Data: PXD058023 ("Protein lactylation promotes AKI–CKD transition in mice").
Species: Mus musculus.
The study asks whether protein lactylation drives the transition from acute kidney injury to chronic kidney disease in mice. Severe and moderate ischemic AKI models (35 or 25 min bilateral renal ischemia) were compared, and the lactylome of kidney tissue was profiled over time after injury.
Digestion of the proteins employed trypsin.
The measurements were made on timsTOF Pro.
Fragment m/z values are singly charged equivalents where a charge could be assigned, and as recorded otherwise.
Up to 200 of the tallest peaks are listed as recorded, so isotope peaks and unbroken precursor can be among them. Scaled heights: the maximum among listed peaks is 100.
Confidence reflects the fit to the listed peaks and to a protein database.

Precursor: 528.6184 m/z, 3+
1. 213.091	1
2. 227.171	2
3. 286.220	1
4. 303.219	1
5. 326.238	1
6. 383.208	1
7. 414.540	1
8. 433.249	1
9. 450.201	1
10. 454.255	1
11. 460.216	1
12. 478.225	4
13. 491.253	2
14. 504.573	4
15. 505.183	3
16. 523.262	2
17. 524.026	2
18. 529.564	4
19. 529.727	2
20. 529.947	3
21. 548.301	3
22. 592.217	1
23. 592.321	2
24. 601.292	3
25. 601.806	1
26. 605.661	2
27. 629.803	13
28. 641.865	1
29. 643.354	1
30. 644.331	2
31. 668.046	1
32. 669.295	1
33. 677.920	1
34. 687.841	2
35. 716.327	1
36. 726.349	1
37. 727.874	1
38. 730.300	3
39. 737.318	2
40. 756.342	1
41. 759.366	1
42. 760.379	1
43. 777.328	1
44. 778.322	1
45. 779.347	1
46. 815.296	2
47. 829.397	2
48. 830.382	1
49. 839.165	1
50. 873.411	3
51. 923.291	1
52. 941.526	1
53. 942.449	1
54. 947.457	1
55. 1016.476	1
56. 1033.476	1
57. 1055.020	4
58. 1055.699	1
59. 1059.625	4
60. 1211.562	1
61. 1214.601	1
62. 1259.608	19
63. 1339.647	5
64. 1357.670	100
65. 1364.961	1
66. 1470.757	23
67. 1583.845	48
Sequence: ILVGNK(+86.04)NDDPERK (90%)
Modifications: hydroxyisobutyrylation on K6; Chemical formula: C67H114N20O24; Calculated monoisotopic mass: 1582.8315 Da; Error: +1.2 ppm; Intensity explained: 66%; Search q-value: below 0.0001; Species: Mus musculus; Residues the ladder does not order: N5-K6, D9-E11, R12-K13
Fragment assignments: 1357.670 -> y11 | 1583.845 -> prec | 1470.757 -> y12 | 629.803 -> y10(2+) | 1339.647 -> y11-18 | 601.292 -> y9(2+) | 873.411 -> y7 | 644.331 -> y5 | 227.171 -> b2 | 303.219 -> y2 | 326.238 -> b3 | 759.366 -> y6